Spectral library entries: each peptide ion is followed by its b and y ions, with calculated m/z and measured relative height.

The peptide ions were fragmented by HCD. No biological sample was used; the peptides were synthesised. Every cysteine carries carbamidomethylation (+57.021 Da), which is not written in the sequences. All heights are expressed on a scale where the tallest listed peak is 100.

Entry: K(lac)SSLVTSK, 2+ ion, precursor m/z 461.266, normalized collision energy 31
<pre>
(721.409,100) y7
(634.377,91) y6
(335.193,91) y3
(288.155,51) b2
(234.145,46) y2
(147.113,43) y1
(434.261,32) y4
(375.187,21) b3
(488.271,18) b4
(547.345,13) y5
(587.340,6) b5
(688.388,2) b6
</pre>

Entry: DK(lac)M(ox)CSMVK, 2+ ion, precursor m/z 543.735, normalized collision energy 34
<pre>
(316.150,100) b2
(147.113,90) y1
(246.181,51) y2
(464.254,41) y4
(377.222,27) y3
(463.186,23) b3
</pre>

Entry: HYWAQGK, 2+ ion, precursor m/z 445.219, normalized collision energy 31
<pre>
(301.130,100) b2
(752.373,82) y6
(589.309,81) y5
(204.134,47) y2
(558.246,33) b4
(147.113,29) y1
(403.230,27) y4
(332.193,21) y3
(487.209,13) b3
(686.305,10) b5
(743.326,9) b6
(372.167,1) b6 2+
</pre>

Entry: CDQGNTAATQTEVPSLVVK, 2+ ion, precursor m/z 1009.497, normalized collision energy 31
<pre>
(642.419,100) y6
(1271.721,36) y12
(1200.683,30) y11
(404.123,26) b3
(971.577,22) y9
(1342.758,22) y13
(246.181,19) y2
(741.487,17) y7
(276.065,15) b2
(147.113,14) y1
(1099.636,12) y10
(575.188,11) b5
(1443.805,10) y14
(345.250,9) y3
(461.145,7) b4
(1614.870,6) y16
(458.334,5) y4
(870.529,5) y8
(747.273,5) b7
(545.366,5) y5
(676.236,5) b6
(818.310,4) b8
(1047.416,4) b10
(1557.848,3) y15
(1376.575,3) b13
(1277.506,2) b12
(1742.928,1) y17
(929.481,1) y18 2+
(486.292,1) y9 2+
(871.968,1) y17 2+
</pre>

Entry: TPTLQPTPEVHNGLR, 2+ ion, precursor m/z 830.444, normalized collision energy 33
<pre>
(1119.591,100) y10
(921.490,16) y8
(199.108,15) b2
(541.298,11) b5
(1247.649,11) y11
(413.239,10) b4
(300.155,10) b3
(695.395,6) y6
(175.119,5) y1
(1360.733,5) y12
(461.249,5) y8 2+
(1022.538,4) y9
(596.326,4) y5
(1461.781,3) y13
(459.267,3) y4
(560.299,1) y10 2+
(345.224,1) y3
(824.437,1) y7
(638.351,1) b6
(288.203,1) y2
(511.773,1) y9 2+
(739.398,1) b7
</pre>

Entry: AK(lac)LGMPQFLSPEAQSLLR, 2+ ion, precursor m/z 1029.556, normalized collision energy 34
<pre>
(1485.806,100) y13
(1000.542,45) y9
(913.510,43) y8
(272.160,34) b2
(1113.626,25) y10
(1260.695,23) y11
(442.266,18) b4
(1673.868,11) y15
(687.415,11) y6
(385.245,9) b3
(175.119,9) y1
(573.305,7) b10 2+
(573.307,7) b5
(743.407,6) y13 2+
(1786.952,6) y16
(1388.753,5) y12
(1616.846,4) y14
(488.319,4) y4
(288.203,3) y2
(616.378,3) y5
(945.486,3) b8
(816.457,2) y7
(401.287,2) y3
(798.418,1) b7
</pre>

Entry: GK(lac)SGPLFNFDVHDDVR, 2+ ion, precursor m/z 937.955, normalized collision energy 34
<pre>
(274.187,100) y2
(1116.507,54) y9
(1263.575,44) y10
(740.369,42) y6
(1002.464,34) y8
(175.119,29) y1
(641.300,29) y5
(855.396,26) y7
(258.145,25) b2
(389.214,20) y3
(1617.766,16) y14
(1473.712,15) y12
(345.177,13) b3
(1530.734,13) y13
(504.241,13) y4
(1376.659,7) y11
(737.360,7) y12 2+
(632.291,5) y10 2+
(1601.723,4) b14
(612.335,3) b6
(765.870,3) y13 2+
(402.198,3) b4
</pre>

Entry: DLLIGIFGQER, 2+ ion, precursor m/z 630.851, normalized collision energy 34
<pre>
(806.416,100) y7
(229.118,63) b2
(919.500,45) y8
(342.202,30) b3
(636.310,29) y5
(175.119,28) y1
(489.242,12) y4
(749.394,11) y6
(1032.584,9) y9
(512.308,4) b5
(304.162,2) y2
(455.286,2) b4
(375.201,2) y6 2+
</pre>

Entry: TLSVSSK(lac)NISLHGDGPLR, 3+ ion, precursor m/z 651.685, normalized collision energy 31
<pre>
(776.908,100) y14 2+
(215.139,93) b2
(442.277,73) y4
(869.958,69) y16 2+
(951.501,68) y9
(614.326,53) y6
(751.385,48) y7
(302.171,38) b3
(175.119,37) y1
(733.392,32) y13 2+
(864.469,28) y8
(826.442,24) y15 2+
(1178.628,24) y11
(1064.585,20) y10
(288.203,15) y2
(589.817,14) y11 2+
(476.254,12) y9 2+
(385.256,9) y3
(689.875,8) y12 2+
(833.426,6) b16 2+
(376.196,5) y7 2+
(1378.744,5) y12
(557.304,4) y5
(889.463,4) b8
(532.796,4) y10 2+
(1552.808,3) y14
(1465.776,3) y13
(445.235,3) b8 2+
(488.271,3) b5
(388.213,2) b7 2+
(279.156,1) y5 2+
</pre>

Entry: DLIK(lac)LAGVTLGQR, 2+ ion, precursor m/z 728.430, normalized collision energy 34
<pre>
(801.458,100) y8
(914.542,81) y9
(730.421,57) y7
(1114.658,44) y10
(229.118,29) b2
(574.331,23) y5
(542.318,18) b4
(342.202,18) b3
(175.119,13) y1
(360.199,10) y3
(673.399,7) y6
(473.283,7) y4
(1227.742,5) y11
(655.403,3) b5
(783.461,2) b7
(303.178,2) y2
(726.440,1) b6
</pre>

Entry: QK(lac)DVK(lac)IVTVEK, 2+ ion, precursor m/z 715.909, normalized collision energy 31
<pre>
(476.271,100) y4
(888.540,94) y7
(147.113,94) y1
(1102.635,85) y9
(375.224,73) y3
(575.340,68) y5
(688.424,63) y6
(276.155,57) y2
(955.546,31) b7
(329.182,23) b2
(543.277,19) b4
(987.608,14) y8
(444.209,12) b3
(494.308,12) y8 2+
(428.742,10) b6 2+
(856.477,6) b6
(1302.751,6) y10
(444.774,2) y7 2+
(1284.705,2) b10
</pre>

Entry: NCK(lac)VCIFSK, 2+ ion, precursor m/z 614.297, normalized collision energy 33
<pre>
(381.213,100) y3
(234.145,77) y2
(147.113,44) y1
(494.297,35) y4
(734.296,7) b5
(847.380,4) b6
</pre>

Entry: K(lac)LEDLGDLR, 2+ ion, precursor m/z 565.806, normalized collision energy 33
<pre>
(817.405,100) y7
(288.203,80) y2
(930.489,40) y8
(573.336,37) y5
(688.362,29) y6
(175.119,19) y1
(314.207,18) b2
(460.251,13) y4
(443.250,11) b3
(558.277,6) b4
(403.230,2) y3
(843.409,2) b7
(728.383,1) b6
</pre>